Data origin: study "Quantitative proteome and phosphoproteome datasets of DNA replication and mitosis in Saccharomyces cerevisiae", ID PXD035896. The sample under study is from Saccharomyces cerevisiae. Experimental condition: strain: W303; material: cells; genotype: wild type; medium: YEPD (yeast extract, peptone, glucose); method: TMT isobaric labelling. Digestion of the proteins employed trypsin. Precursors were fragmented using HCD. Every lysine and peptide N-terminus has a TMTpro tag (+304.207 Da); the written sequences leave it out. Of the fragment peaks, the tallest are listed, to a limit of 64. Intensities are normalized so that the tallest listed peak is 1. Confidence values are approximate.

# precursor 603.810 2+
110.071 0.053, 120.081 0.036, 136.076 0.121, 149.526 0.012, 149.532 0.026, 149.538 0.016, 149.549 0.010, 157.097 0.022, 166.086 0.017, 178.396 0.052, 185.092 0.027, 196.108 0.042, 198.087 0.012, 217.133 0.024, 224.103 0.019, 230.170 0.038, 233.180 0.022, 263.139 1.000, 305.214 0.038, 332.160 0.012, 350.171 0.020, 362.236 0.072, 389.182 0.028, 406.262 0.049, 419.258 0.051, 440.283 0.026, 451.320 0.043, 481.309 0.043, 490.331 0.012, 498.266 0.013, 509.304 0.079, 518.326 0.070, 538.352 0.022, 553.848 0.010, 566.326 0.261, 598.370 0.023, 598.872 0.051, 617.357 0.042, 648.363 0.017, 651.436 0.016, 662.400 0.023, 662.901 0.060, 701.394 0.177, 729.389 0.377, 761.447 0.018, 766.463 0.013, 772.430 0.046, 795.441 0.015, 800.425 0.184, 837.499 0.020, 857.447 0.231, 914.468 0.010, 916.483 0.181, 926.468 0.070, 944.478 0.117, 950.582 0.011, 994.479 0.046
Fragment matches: 166.086 is y1, 263.139 is y2, 350.171 is y3, 362.236 is b1, 509.304 is b2, 566.326 is b3, 729.389 is b4, 800.425 is b5, 857.447 is b6, 944.478 is b7, 332.160 is y3-H2O, 389.182 is y4-H2O, 926.468 is b7-H2O, 481.309 is a2, 701.394 is a4, 772.430 is a5, 916.483 is a7, 157.097 is int. SP-CO, 185.092 is int. SP, 120.081 is F immonium, 136.076 is Y immonium, 305.214 is whole tag
Assignment: GFGYAGSPF (near certain, 99%)
Mods: only the fixed ones; Theoretical neutral mass: 1205.6042 Da; Matched intensity: 76%; Cleavages seen: 8 of 8; Protein match: Peptidyl-prolyl cis-trans isomerase (CPR1, P14832); Specificity: one end was not made by the enzyme; Order taken from the database: none